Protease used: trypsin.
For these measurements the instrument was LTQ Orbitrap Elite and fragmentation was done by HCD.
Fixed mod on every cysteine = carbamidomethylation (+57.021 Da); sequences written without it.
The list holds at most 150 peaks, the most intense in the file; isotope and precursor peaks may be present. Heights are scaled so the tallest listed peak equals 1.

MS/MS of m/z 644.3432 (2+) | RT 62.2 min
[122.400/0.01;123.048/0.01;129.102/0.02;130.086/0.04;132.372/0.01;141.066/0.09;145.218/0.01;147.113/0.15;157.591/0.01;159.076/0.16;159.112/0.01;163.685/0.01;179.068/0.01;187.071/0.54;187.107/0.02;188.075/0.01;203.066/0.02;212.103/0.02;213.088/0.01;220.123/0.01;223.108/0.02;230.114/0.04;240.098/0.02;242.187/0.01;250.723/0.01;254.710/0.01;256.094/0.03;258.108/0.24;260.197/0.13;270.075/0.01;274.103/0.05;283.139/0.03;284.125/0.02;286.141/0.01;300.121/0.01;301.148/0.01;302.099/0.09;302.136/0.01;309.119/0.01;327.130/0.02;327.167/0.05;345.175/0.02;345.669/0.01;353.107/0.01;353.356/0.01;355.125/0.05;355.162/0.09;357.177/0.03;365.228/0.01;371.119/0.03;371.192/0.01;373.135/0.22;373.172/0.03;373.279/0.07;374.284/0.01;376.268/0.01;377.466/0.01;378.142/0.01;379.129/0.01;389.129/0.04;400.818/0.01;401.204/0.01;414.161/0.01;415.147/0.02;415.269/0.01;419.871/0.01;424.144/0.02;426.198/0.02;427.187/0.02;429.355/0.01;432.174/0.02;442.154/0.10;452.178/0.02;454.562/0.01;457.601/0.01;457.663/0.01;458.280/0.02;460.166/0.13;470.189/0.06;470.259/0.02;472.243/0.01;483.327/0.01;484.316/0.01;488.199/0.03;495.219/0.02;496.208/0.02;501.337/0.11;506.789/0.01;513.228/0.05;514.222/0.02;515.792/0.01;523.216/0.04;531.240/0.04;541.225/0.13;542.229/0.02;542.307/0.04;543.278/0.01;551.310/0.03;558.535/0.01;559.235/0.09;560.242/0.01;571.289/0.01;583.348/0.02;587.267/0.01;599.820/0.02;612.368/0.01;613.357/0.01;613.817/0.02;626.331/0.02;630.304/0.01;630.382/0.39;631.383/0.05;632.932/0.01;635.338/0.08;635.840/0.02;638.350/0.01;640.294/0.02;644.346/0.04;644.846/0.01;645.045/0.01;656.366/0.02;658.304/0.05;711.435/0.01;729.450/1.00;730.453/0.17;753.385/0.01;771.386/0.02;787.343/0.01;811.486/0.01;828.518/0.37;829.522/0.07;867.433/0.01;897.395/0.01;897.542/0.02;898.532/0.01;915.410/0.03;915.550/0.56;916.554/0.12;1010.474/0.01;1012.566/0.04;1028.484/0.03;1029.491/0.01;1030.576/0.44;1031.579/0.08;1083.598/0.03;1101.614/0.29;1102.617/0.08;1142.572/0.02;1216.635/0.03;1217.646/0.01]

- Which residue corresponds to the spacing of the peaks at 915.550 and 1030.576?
  The two peaks differ by 115.026; this matches aspartate (D), residue mass 115.027.

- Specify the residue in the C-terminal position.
  Lysine [K].

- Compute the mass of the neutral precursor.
  The expression (m/z − 1.00728) × 2 evaluates to 1286.672 Da.

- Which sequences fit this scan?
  {"ADADSVVEQILK": "near certain, 99%"}

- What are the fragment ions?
  y1-H2O = 129.102; y1-NH3 = 130.086; y1 = 147.113; a2 = 159.076; int(SV-CO) = 159.112; b2 = 187.071; int(SV) = 187.107; b2 M+1 = 188.075; int(DS) = 203.066; a3 = 230.114; b3-H2O = 240.098; y2-H2O = 242.187; int(ADS-H2O) = 256.094; b3 = 258.108; y2 = 260.197; int(ADS) = 274.103; int(DSV-H2O) = 284.125; int(DAD) = 302.099; int(DSV) = 302.136; b4-H2O = 355.125; int(VEQ) = 357.177; y6^2 = 365.228; int(EQI) = 371.192; b4 = 373.135; int(ADSV) = 373.172; y3 = 373.279; y3 M+1 = 374.284; int(DADS) = 389.129; int(DSVV) = 401.204; a5 = 432.174; b5-H2O = 442.154; y8^2 = 458.280; b5 = 460.166; int(VEQI) = 470.259; y4-H2O = 483.327; y4-NH3 = 484.316; y4 = 501.337; y9-H2O^2 = 506.789; y9^2 = 515.792; a6 = 531.240; b6-H2O = 541.225; b6-H2O M+1 = 542.229; y10-H2O^2 = 542.307; y10^2 = 551.310; b6 = 559.235; b6 M+1 = 560.242; y11-H2O^2 = 599.820; y5-H2O = 612.368; y5-NH3 = 613.357; a7 = 630.304; y5 = 630.382; y5 M+1 = 631.383; precursor-H2O^2 = 635.338; precursor-H2O^2 M+1 = 635.840; b7-H2O = 640.294; precursor^2 = 644.346; precursor^2 M+1 = 644.846; b7 = 658.304; y6-H2O = 711.435; y6 = 729.450; y6 M+1 = 730.453; b8 = 787.343; y7-NH3 = 811.486; y7 = 828.518; y7 M+1 = 829.522; b9-H2O = 897.395; y8-H2O = 897.542; y8-NH3 = 898.532; b9 = 915.410; y8 = 915.550; y8 M+1 = 916.554; b10-H2O = 1010.474; y9-H2O = 1012.566; b10 = 1028.484; b10 M+1 = 1029.491; y9 = 1030.576; y9 M+1 = 1031.579; y10-H2O = 1083.598; y10 = 1101.614; y10 M+1 = 1102.617; y11 = 1216.635; y11 M+1 = 1217.646

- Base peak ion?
  m/z 729.450 is y6: the last 6 residues (VEQILK), charge 1+.